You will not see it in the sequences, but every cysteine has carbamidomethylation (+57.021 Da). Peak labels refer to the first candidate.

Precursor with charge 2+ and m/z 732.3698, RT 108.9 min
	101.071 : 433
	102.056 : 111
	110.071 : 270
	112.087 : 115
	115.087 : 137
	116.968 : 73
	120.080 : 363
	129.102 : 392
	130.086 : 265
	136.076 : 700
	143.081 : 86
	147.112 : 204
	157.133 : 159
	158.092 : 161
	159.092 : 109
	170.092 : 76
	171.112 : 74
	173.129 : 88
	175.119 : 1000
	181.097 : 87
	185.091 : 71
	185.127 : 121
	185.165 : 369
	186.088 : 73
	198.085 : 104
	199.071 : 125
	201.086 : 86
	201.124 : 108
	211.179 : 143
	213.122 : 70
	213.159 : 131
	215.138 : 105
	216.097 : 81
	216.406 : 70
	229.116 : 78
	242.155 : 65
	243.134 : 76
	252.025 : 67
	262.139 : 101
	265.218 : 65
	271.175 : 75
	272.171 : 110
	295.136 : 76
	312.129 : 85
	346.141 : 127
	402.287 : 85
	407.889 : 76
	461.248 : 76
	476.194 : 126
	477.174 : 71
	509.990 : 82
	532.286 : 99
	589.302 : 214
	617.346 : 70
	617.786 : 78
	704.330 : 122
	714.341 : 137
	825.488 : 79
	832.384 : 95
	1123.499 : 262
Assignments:
101.071	immonium Q
112.087	immonium R-NH3
136.076	immonium Y
158.092	y1-NH3
159.092	immonium W
175.119	y1
185.165	a2
213.159	b2
589.302	y4
704.330	y5
832.384	y6
1123.499	y9
Top candidate: LVQGAYQDEWVR (99%)
Mods: none
Elemental formula: C66H98N18O20
Mass error: +3.1 ppm
Neutral mass: 1462.725 Da
Stretches of unproven order: L1-V2, G4-Y6, E9-V11

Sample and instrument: The specimen is from Chlamydomonas reinhardtii. The study characterises the ciliary glycocalyx of Chlamydomonas reinhardtii, whose main component is the mucin-like glycoprotein FMG1B, using cryo-EM, cryo-ET and proteomics, and compares wild type with fmg1b and fmg1a-fmg1b mutants. The runs deposited here are in-source CID LC-MS/MS analyses of isolated cilia from the wild-type strain, used to identify N-glycosites of FMG1B. The sample: strain: M32; genotype: wild type; material: isolated cilia. The enzyme used for digestion was trypsin. Instrument: Q Exactive HF, HCD.